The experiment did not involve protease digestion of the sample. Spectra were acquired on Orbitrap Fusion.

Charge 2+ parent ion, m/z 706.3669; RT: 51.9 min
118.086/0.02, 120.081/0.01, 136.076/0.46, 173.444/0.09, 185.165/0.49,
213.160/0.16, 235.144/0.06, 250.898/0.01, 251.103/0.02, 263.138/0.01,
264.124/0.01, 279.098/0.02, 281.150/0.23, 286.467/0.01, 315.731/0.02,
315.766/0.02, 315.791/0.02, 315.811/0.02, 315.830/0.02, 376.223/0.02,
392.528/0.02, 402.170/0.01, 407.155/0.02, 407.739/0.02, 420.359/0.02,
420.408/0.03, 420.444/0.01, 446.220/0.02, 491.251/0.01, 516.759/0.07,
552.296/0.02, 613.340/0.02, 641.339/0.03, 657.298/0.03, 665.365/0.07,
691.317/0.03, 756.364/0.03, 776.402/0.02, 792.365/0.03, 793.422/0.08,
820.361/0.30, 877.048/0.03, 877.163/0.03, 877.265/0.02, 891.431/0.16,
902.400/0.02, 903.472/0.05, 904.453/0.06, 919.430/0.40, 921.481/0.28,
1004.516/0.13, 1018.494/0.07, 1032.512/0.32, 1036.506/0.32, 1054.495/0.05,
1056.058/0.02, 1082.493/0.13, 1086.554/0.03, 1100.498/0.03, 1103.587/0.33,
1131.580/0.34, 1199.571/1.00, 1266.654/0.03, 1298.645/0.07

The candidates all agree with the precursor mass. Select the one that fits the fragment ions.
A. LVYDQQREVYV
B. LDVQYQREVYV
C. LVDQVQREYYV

Candidate A, LVYDQQREVYV.

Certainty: 99%
Peak annotations:
1199.571,y9
185.165,a2
136.076,Imm-Y
1131.580,b9
1103.587,a9
1036.506,y8
1032.512,b8
921.481,y7
281.150,y2
213.160,b2
1004.516,a8
793.422,y6
516.759,b8++
1018.494,y8-H2O
1298.645,y10
665.365,y5
904.453,y7-NH3
903.472,b7
776.402,y6-NH3
251.103,internal YD-CO
407.155,internal YDQ
279.098,internal YD
118.086,y1
376.223,b3
263.138,y2-H2O
491.251,b4